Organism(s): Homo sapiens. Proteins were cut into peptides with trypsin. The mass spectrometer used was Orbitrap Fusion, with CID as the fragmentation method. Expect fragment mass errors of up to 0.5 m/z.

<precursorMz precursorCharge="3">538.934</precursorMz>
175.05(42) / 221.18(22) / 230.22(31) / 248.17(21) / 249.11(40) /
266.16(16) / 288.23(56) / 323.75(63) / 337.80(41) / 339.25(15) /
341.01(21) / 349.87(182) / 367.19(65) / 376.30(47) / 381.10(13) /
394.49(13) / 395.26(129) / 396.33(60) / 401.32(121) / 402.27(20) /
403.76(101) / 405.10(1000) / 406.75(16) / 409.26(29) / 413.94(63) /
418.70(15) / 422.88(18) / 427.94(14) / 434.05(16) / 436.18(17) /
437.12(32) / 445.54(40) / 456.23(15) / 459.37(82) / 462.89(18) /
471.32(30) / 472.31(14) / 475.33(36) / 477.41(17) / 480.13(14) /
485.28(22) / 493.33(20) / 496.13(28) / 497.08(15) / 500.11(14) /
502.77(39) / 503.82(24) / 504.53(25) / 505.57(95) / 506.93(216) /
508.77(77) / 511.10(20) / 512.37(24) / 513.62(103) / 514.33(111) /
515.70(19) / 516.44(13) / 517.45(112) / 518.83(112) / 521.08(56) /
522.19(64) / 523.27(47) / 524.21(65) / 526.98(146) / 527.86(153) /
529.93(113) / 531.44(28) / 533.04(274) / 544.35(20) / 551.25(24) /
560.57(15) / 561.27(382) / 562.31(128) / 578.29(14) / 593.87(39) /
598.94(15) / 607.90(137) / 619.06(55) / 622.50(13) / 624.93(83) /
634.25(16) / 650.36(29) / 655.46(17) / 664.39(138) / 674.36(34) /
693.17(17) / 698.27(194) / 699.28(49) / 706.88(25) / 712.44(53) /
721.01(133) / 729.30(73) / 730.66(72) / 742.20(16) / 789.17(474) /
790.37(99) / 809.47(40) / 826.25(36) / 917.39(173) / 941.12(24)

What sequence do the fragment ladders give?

Charge 3+ and m/z 538.934 put the neutral mass of the precursor at 1613.780 Da.

y series, read from the C-terminus, starting from water plus a proton (19.018):
y1 175.05: +156.03 = R
y2 288.23: +113.18 = L/I
y3 401.32: +113.09 = L/I
y4 561.27: +159.95 = C(+57.02)
y5 698.27: +137.00 = H
y6 826.25: +127.98 = Q
Interval from the last y ion to the full peptide (MH+): 788.54 = a gap, not read here

b ladder (N-terminus first), start = proton (1.007):
b1 367.19: +366.18 = H with the terminal +229.16
b2 514.33: +147.14 = F
b3 674.36: +160.03 = C(+57.02)
b4 789.17: +114.81 = D
b5 917.39: +128.22 = Q

The matching sequence is (tmt)-HFC(cam)DQHC(cam)LLR, which has a calculated mass of 1613.776 Da. The masses do not tell L from I, so that choice is not read from the ladders.

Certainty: very high, 99%
Identified fragments: 175.05 [y1], 288.23 [y2], 349.87 [y5^2+], 367.19 [b1], 395.26 [b4^2+], 401.32 [y3], 402.27 [y3 isotope], 459.37 [b5^2+], 471.32 [y7^2+], 514.33 [b2], 518.83 [b6-H2O^2+], 527.86 [b6^2+], 533.04 [precursor-H2O^3+], 551.25 [y8^2+], 561.27 [y4], 562.31 [y4 isotope], 607.90 [b7^2+], 624.93 [y9^2+], 664.39 [b8^2+], 674.36 [b3], 698.27 [y5], 699.28 [y5 isotope], 721.01 [b9^2+], 789.17 [b4], 790.37 [b4 isotope], 826.25 [y6], 917.39 [b5]